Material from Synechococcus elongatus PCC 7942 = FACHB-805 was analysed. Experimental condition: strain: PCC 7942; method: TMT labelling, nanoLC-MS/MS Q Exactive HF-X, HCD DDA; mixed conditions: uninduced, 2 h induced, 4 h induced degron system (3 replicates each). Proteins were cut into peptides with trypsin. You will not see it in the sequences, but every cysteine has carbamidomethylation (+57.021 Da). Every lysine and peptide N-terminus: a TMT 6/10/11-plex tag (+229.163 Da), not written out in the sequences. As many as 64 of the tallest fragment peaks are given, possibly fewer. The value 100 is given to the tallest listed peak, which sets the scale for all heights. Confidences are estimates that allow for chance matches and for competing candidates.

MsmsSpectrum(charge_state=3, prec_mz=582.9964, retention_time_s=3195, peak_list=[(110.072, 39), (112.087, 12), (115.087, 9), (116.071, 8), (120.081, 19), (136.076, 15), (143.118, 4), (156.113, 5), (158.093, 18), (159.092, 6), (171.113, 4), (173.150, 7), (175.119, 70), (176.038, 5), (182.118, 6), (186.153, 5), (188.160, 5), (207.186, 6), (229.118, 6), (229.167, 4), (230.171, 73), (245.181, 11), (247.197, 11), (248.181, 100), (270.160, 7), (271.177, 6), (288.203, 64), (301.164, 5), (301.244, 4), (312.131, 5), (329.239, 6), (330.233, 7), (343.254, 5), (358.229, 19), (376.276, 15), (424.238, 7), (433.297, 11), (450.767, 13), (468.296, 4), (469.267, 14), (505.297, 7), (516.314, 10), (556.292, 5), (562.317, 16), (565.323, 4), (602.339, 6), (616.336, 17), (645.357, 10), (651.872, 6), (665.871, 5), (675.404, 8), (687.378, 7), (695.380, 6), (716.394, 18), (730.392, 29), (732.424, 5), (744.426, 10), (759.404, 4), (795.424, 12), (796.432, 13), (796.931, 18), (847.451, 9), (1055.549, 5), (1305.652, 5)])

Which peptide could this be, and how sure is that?
QFGLGDRVEVEIR, 0.99

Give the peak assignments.
tag ion	230.17
y1	175.12
y2	288.20
b11^2	730.39
b1	358.23
immonium F	120.08
y1-17	158.09
b9^2	616.34
b3	562.32
y7^2	450.77
immonium R-17	112.09
y5	645.36
y6	744.43
y4	516.31
b6	847.45
b4	675.40
b2	505.30
a1	330.23
y2-17	271.18
y12^2	695.38
internal VE	229.12
y9-17	1055.55
b5	732.42
b10^2	665.87
internal GL	171.11
internal GL-28	143.12

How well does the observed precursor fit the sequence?
Theory gives m/z 582.9949; the error is then +2.7 ppm.

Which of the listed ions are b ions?
b1, b2, b3, b4, b5, b6, b9, b10 and b11.

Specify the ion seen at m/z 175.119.
m/z 175.119 represents y1, namely the last residue (R), charge 1+.

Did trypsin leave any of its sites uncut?
The number of missed sites is 1: after R7.